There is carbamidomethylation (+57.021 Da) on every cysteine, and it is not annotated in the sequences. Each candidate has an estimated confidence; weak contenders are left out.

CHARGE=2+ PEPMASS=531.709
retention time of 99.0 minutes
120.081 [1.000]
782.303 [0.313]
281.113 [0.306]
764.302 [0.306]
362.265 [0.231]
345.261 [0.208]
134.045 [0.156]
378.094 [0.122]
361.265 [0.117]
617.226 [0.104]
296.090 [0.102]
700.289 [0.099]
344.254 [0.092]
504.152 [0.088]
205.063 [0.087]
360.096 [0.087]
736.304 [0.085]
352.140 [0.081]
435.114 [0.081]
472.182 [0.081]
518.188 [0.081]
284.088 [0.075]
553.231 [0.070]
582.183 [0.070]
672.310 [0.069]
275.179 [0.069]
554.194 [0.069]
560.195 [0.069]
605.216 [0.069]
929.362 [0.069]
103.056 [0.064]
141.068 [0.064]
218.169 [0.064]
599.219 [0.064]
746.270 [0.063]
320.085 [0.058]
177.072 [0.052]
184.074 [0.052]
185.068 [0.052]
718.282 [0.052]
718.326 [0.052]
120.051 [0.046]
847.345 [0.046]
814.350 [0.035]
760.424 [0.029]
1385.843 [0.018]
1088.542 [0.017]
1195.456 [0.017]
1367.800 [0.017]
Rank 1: DDM[+15.9949]GFSLFD [confident]
Modifications: oxidation on M3 | Formula: C46H63N9O18S | Calculated mass: 1061.4012 Da | Backbone bonds with an ion: 5 of 8 | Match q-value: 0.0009 | Peptide ends: one end was not made by the enzyme
Peak assignments: 120.08 [imm F], 134.05 [y1], 205.06 [int. M[+15.9949]G], 281.11 [y2], 378.09 [b3], 435.11 [b4], 518.19 [b5-64], 582.18 [b5], 605.22 [b6-64], 764.30 [b7-18], 782.30 [b7], 814.35 [y7-18], 929.36 [b8]

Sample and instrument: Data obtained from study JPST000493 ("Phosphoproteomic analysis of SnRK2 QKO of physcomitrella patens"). Sample details: organism: Physcomitrella patens. Protease for the digest: trypsin. Source instrument: TripleTOF 5600.